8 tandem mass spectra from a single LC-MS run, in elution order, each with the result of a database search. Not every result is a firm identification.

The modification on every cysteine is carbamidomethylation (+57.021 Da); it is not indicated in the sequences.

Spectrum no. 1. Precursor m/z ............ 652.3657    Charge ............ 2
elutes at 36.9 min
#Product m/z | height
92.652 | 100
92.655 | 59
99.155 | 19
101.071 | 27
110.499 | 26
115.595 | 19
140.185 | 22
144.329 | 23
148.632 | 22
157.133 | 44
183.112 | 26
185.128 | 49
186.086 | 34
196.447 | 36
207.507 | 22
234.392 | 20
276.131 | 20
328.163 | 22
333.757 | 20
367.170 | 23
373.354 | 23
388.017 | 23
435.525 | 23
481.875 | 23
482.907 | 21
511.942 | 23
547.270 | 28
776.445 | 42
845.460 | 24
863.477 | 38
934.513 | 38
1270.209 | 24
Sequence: LAGQASSSTLQIK, 0.90
Theoretical neutral mass: 1302.7143 Da
Mass error: +1.9 ppm
Neutral mass: 1302.717 Da
Order not fixed by the main ion series: L1-A2, G3-Q4, S7-K13
Peak labels: Q immonium = 101.071 | a2 = 157.133 | b2 = 185.128 | internal AGQA = 328.163 | y7 = 776.445 | y8-H2O = 845.460 | y8 = 863.477 | y9 = 934.513

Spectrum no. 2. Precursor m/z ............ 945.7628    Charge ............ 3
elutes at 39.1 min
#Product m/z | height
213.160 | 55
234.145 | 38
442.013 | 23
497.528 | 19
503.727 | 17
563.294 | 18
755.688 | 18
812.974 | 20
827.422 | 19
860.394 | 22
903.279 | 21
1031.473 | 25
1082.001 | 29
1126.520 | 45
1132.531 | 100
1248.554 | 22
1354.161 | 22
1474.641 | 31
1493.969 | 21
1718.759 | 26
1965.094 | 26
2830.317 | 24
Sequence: VLEDTDTGSSIATASSSSPHSNDNVESK, 0.60
Neutral mass: 2834.267 Da
Peak labels: b2 = 213.160 | y2 = 234.145 | y21²⁺ = 1031.473 | y22²⁺ = 1082.001 | y10 = 1126.520 | y14 = 1474.641

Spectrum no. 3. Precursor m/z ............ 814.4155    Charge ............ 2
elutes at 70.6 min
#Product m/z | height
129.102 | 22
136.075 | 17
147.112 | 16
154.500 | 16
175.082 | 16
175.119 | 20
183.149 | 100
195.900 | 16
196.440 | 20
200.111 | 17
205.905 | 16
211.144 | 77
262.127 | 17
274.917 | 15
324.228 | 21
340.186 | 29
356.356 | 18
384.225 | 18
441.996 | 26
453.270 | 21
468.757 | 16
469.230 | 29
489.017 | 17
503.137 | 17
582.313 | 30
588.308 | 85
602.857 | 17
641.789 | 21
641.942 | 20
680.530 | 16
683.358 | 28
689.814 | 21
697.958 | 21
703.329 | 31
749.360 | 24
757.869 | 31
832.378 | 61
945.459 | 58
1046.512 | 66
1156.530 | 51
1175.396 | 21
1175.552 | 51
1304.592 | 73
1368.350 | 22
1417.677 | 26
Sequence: LPIEETLEDSPQTR, 0.99
Theoretical neutral mass: 1626.8101 Da
Mass error: +3.9 ppm
Neutral mass: 1626.816 Da
Order not fixed by the main ion series: S10-T13
Peak labels: y1 = 175.119 | a2 = 183.149 | b2 = 211.144 | b3 = 324.228 | internal PIE = 340.186 | b4 = 453.270 | internal PIEE = 469.230 | b5 = 582.313 | y5 = 588.308 | b6 = 683.358 | y6 = 703.329 | y13-NH3²⁺ = 749.360 | y13²⁺ = 757.869 | y7 = 832.378 | y8 = 945.459 | y9 = 1046.512 | y10 = 1175.552 | y11 = 1304.592 | y12 = 1417.677

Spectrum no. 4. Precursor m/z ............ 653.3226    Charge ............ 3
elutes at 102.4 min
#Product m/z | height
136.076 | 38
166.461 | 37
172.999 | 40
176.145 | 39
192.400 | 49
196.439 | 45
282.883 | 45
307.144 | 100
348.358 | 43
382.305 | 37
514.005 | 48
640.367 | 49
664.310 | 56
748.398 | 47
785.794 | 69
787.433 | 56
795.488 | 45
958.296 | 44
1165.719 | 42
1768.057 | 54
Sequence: KLEPTAFSCFLNTAACK, 0.90
Theoretical neutral mass: 1956.9438 Da
Mass error: +1.1 ppm
Neutral mass: 1956.946 Da
Order not fixed by the main ion series: K1-A6, S8-L11, N12-A15, C16-K17
Peak labels: y2 = 307.144 | b6 = 640.367 | y6 = 664.310 | b7 = 787.433

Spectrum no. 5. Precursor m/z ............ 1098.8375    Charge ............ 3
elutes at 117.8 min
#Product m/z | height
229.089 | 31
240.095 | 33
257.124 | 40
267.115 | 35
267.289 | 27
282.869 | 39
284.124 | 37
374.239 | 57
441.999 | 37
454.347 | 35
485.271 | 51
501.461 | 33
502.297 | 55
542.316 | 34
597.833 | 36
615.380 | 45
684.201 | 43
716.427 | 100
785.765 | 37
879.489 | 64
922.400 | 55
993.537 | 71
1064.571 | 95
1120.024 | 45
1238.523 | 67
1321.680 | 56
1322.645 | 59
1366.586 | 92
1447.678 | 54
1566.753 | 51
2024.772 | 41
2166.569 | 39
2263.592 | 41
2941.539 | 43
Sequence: MYEGQRDNLMQQSFNMEQANYTIQNLK, 0.90
Theoretical neutral mass: 3293.4904 Da
Mass error: +0.1 ppm
Neutral mass: 3293.491 Da
Order not fixed by the main ion series: M1-M10, Q12-F14, N15-M16, E17-Q18, N25-K27
Peak labels: internal QQ = 257.124 | a2 = 267.115 | y3 = 374.239 | y4-NH3 = 485.271 | y4 = 502.297 | y5 = 615.380 | y6 = 716.427 | y7 = 879.489 | y8 = 993.537 | y9 = 1064.571 | b10 = 1238.523 | y11 = 1321.680 | b11 = 1366.586 | y13 = 1566.753

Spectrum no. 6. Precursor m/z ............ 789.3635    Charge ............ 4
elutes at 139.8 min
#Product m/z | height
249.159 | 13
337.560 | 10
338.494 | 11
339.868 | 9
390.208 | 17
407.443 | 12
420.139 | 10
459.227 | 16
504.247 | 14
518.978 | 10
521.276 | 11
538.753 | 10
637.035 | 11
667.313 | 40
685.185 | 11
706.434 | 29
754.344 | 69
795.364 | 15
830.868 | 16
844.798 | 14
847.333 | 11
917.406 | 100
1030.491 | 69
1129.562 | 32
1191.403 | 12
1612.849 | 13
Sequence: VLMDPSTHGQFFGGDCYLVLYSYNTGGR, 0.90
Theoretical neutral mass: 3153.4324 Da
Mass error: -2.4 ppm
Neutral mass: 3153.425 Da
Order not fixed by the main ion series: V1-D4, P5-L18, T25-R28
Peak labels: y4 = 390.208 | b4 = 459.227 | y5 = 504.247 | y6 = 667.313 | y7 = 754.344 | y8 = 917.406 | y9 = 1030.491 | y10 = 1129.562

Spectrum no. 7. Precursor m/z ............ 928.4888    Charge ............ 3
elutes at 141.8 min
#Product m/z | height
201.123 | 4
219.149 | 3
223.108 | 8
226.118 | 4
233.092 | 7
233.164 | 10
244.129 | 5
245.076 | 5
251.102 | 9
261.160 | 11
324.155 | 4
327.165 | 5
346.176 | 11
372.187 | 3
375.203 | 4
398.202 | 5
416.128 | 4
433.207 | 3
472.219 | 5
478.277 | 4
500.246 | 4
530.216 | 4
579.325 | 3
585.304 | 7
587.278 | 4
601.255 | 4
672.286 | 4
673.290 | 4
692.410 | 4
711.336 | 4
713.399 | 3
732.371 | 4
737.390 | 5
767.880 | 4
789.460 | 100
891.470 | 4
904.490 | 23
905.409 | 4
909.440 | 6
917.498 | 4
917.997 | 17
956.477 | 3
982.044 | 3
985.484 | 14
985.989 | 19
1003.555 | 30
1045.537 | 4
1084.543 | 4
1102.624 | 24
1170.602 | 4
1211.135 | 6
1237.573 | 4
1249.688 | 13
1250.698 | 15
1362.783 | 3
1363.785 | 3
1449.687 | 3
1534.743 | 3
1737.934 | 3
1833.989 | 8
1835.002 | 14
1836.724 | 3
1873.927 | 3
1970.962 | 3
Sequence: YSLSGAGADKPPYNLFVVDPITGFVR, 0.90
Theoretical neutral mass: 2782.4330 Da
Mass error: +4.1 ppm
Neutral mass: 2782.445 Da
Order not fixed by the main ion series: Y1-S2, L3-K10, P11-N14, G23-R26
Peak labels: internal SL = 201.123 | a2 = 223.108 | b2-H2O = 233.092 | internal LF-CO = 233.164 | internal DK = 244.129 | b2 = 251.102 | internal LF = 261.160 | b3-H2O = 346.176 | internal GADK = 372.187 | internal NLF = 375.203 | b4-H2O = 433.207 | internal PPYN = 472.219 | y4 = 478.277 | y5 = 579.325 | internal PPYNL = 585.304 | y6 = 692.410 | b14²⁺ = 711.336 | internal PPYNLF = 732.371 | b15²⁺ = 767.880 | y7 = 789.460 | y8 = 904.490 | y16²⁺ = 917.498 | y9 = 1003.555 | y10 = 1102.624 | y11 = 1249.688 | y11 isotope = 1250.698 | y12 = 1362.783 | y12 isotope = 1363.785 | b15 = 1534.743 | y16 = 1833.989 | y16 isotope = 1835.002

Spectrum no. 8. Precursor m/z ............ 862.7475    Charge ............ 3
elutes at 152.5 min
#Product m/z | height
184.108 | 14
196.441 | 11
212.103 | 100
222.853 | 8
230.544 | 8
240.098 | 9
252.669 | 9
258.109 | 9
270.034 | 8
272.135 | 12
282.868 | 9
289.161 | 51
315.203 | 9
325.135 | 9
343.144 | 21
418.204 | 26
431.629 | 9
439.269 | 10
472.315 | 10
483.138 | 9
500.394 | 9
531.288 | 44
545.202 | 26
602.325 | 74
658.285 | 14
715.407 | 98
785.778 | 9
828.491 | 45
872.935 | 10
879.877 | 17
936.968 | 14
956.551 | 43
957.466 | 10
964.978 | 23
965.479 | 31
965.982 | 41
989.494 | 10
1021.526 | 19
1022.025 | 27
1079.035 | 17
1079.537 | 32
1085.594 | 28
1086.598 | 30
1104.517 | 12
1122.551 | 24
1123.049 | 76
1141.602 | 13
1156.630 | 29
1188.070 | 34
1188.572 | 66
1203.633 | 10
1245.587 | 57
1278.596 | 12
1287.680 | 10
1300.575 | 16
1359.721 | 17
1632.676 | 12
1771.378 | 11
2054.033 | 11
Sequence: SNM(ox)SDLGQSLYAM(ox)AEQLIALENR, 0.90
Theoretical neutral mass: 2585.2102 Da
Mass error: +4.1 ppm
Neutral mass: 2585.221 Da
Order not fixed by the main ion series: S1-M13, N22-R23
Peak labels: y2-NH3 = 272.135 | y2 = 289.161 | y3 = 418.204 | y4 = 531.288 | y5 = 602.325 | y6 = 715.407 | y7 = 828.491 | y8 = 956.551 | y9 = 1085.594 | y9 isotope = 1086.598 | y10 = 1156.630

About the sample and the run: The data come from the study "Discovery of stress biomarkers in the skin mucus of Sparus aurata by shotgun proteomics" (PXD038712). Taxonomy: Sparus aurata. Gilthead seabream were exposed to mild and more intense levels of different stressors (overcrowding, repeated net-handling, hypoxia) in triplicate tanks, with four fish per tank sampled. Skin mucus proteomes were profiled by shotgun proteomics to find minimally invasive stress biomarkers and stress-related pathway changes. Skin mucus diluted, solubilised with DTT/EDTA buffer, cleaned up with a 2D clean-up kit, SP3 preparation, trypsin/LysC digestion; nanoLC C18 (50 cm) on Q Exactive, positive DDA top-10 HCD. Experimental condition: material: skin mucus; treatment: hypoxia. Digestion enzyme: trypsin. The instrument in this experiment was Q Exactive.